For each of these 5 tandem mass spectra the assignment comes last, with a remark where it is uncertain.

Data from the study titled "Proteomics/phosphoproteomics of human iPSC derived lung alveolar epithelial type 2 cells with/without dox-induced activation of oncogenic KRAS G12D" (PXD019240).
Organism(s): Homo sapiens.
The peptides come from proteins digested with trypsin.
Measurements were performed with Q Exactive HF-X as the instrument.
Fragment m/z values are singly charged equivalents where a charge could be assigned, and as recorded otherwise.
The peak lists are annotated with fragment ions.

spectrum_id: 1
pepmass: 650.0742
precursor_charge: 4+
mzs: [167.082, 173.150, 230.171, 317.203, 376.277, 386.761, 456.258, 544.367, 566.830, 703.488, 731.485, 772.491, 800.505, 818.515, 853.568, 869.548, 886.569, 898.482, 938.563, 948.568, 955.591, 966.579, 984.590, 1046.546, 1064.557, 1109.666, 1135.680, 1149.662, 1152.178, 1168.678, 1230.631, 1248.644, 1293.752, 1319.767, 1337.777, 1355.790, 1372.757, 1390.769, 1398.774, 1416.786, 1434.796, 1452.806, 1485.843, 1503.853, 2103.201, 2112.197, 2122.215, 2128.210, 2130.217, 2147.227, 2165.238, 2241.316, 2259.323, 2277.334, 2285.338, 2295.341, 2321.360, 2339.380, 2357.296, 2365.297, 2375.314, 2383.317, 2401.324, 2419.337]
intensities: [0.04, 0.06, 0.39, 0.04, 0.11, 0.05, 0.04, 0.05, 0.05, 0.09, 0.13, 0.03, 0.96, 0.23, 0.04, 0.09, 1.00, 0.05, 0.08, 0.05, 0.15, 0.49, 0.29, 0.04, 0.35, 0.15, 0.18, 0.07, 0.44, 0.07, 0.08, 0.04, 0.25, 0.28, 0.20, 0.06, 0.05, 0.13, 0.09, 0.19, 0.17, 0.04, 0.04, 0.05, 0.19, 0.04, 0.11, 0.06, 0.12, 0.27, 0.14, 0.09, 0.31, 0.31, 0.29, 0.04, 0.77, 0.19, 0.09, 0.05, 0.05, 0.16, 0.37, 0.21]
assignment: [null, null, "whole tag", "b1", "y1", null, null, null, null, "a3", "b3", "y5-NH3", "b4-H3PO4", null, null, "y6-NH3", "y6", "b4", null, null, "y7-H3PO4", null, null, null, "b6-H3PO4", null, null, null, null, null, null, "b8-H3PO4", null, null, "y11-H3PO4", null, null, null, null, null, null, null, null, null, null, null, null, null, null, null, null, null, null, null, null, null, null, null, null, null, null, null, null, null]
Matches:
1) [+229.1629]-SGK[+229.1629]S[+79.9663]PS[+79.9663]PSPTS[+79.9663]PGSLRK[+229.1629] - 0.40
2) [+229.1629]-SGK[+229.1629]S[+79.9663]PSPS[+79.9663]PTS[+79.9663]PGSLRK[+229.1629] - 0.15
3) [+229.1629]-SGK[+229.1629]SPS[+79.9663]PS[+79.9663]PTS[+79.9663]PGSLRK[+229.1629] - 0.15
4) [+229.1629]-SGK[+229.1629]S[+79.9663]PSPSPT[+79.9663]S[+79.9663]PGSLRK[+229.1629] - 0.10

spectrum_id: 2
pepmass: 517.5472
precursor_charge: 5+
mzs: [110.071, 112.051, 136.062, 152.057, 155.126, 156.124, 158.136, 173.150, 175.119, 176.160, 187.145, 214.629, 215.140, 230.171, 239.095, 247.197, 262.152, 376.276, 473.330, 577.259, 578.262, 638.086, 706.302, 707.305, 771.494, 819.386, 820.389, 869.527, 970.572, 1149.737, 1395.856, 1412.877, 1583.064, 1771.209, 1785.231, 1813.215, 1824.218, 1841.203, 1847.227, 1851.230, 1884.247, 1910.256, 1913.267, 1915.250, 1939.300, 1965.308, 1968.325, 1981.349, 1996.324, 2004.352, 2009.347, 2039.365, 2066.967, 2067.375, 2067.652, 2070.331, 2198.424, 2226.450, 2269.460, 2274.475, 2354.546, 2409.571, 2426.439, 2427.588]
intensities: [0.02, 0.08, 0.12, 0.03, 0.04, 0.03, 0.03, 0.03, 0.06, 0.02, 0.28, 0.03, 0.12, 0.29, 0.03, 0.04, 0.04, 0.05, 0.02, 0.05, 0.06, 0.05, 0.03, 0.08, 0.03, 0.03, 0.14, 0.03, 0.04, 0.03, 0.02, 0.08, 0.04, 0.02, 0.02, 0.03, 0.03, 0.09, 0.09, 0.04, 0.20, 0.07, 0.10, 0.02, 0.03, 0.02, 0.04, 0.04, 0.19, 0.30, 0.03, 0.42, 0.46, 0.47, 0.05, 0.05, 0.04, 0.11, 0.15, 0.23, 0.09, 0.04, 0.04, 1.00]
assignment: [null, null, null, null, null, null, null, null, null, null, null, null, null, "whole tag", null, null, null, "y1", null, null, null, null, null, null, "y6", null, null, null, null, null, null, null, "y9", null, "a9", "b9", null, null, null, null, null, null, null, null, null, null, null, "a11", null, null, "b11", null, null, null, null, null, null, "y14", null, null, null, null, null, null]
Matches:
1) [+229.1629]-KAGGTK[+229.1629]PK[+229.1629]K[+229.1629]PVGAAK[+229.1629] - 0.45

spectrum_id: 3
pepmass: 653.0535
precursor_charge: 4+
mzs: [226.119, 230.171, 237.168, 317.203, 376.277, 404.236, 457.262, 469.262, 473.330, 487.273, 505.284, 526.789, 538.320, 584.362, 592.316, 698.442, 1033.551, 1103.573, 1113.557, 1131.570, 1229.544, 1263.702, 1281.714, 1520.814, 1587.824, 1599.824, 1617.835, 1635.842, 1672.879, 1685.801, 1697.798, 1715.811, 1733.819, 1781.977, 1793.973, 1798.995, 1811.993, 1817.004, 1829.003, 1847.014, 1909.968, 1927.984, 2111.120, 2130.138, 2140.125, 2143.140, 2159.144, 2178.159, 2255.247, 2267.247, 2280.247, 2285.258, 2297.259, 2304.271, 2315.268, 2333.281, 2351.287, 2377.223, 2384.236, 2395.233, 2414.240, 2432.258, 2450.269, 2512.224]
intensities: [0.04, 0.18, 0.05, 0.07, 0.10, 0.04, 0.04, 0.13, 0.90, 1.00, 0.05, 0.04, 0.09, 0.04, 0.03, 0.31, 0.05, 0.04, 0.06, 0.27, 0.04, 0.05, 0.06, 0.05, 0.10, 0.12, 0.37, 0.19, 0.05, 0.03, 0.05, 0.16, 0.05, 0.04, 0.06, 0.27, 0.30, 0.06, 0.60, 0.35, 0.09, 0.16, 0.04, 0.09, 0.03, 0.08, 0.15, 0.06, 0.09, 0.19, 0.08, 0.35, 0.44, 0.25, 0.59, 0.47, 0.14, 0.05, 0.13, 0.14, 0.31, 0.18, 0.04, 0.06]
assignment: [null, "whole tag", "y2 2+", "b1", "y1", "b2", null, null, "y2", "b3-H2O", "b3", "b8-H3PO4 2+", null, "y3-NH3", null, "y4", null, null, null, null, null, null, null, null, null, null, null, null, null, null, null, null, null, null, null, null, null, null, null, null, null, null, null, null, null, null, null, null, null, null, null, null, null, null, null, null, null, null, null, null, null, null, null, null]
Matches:
1) [+229.1629]-SSTPPRQS[+79.9663]PSRS[+79.9663]SS[+79.9663]PQPK[+229.1629] - 0.20
2) [+229.1629]-SSTPPRQS[+79.9663]PSRSS[+79.9663]S[+79.9663]PQPK[+229.1629] - 0.20
3) [+229.1629]-SSTPPRQS[+79.9663]PS[+79.9663]RSSS[+79.9663]PQPK[+229.1629] - 0.15

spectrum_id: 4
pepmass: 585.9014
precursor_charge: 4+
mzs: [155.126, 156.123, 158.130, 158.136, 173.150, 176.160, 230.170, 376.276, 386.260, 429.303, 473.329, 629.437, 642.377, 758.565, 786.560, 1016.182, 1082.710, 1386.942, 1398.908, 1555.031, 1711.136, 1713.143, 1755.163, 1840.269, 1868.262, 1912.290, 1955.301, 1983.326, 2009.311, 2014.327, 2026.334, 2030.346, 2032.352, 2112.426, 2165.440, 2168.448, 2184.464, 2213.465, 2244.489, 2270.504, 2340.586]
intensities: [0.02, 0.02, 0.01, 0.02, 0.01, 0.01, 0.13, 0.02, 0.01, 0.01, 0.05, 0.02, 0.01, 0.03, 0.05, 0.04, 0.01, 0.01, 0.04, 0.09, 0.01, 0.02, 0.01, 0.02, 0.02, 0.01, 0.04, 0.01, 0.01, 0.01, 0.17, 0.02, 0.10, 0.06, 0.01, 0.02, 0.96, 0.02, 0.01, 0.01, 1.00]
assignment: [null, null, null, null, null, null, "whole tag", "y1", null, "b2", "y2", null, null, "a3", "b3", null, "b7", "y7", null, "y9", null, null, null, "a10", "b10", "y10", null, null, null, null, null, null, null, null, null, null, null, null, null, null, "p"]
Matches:
1) AK[+229.1629]K[+229.1629]PAGAAK[+229.1629]K[+229.1629]PK[+229.1629] - 0.90
PTMs: a TMT 6/10/11-plex tag on K2, a TMT 6/10/11-plex tag on K3, a TMT 6/10/11-plex tag on K9, a TMT 6/10/11-plex tag on K10 and a TMT 6/10/11-plex tag on K12 | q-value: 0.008

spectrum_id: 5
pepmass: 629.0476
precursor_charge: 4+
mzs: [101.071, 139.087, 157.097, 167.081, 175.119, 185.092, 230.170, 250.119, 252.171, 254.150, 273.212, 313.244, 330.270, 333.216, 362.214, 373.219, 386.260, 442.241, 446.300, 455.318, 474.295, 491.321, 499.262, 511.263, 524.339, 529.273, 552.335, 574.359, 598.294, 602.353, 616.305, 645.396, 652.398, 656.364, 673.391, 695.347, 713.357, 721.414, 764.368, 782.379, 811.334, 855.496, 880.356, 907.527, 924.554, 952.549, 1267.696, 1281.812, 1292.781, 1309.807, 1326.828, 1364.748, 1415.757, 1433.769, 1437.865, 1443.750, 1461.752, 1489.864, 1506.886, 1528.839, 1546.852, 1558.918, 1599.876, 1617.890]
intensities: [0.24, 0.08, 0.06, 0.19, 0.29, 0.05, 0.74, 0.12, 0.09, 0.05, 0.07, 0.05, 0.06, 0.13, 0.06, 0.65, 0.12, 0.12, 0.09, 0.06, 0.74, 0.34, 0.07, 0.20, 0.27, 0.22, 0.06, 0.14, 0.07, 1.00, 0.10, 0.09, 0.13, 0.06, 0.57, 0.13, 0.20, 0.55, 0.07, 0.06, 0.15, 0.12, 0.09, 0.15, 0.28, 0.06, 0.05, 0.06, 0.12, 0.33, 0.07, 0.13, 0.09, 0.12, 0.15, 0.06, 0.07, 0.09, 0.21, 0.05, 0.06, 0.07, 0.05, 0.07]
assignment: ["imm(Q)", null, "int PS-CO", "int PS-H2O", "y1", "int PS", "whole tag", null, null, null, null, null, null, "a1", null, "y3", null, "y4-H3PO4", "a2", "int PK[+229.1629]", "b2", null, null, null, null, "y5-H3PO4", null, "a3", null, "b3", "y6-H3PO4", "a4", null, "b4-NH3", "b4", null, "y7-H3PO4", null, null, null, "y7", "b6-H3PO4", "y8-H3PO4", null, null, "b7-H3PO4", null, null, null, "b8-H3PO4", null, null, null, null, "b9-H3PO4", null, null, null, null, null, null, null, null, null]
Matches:
1) [+229.1629]-MLQAIS[+79.9663]PK[+229.1629]QS[+79.9663]PSSS[+79.9663]PTR - 0.98
PTMs: a TMT 6/10/11-plex tag on the N-terminus, phosphorylation on S6, a TMT 6/10/11-plex tag on K8, phosphorylation on S10 and phosphorylation on S14